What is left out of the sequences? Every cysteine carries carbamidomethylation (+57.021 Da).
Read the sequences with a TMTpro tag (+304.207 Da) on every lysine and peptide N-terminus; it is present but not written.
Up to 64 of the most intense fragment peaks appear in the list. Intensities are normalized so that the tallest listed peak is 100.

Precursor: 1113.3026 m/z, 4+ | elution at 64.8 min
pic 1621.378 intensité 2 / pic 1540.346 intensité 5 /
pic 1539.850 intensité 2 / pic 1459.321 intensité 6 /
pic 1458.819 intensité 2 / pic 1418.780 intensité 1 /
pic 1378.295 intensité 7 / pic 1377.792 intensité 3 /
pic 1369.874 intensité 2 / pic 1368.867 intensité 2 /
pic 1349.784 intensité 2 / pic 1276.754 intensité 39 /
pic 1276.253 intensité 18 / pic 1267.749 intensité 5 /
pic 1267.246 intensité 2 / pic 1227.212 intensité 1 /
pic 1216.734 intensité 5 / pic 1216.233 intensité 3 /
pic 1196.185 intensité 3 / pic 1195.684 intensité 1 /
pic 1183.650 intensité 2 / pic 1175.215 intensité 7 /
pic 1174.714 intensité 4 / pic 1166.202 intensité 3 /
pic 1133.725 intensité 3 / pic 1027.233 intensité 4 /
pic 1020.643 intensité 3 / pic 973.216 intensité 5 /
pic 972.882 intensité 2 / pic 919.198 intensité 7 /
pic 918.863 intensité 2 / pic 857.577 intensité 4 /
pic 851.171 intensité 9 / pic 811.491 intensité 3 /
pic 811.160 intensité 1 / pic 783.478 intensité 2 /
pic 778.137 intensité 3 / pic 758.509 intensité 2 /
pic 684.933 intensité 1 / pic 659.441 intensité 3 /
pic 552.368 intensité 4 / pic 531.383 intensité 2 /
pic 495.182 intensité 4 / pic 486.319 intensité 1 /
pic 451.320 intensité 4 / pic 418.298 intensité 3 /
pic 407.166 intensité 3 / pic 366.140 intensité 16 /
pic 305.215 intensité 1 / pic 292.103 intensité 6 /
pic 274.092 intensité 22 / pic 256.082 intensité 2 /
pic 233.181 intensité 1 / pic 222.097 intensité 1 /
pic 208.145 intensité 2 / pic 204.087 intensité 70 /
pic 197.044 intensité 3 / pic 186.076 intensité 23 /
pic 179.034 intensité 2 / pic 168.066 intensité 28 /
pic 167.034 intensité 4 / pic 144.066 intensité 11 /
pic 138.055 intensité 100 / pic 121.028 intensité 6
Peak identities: none
Possible peptides: unknown

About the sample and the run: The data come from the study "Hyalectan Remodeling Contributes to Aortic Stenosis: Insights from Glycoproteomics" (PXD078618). Taxon: Homo sapiens. Enzyme: trypsin. Instrument and fragmentation method: Orbitrap Ascend, HCD.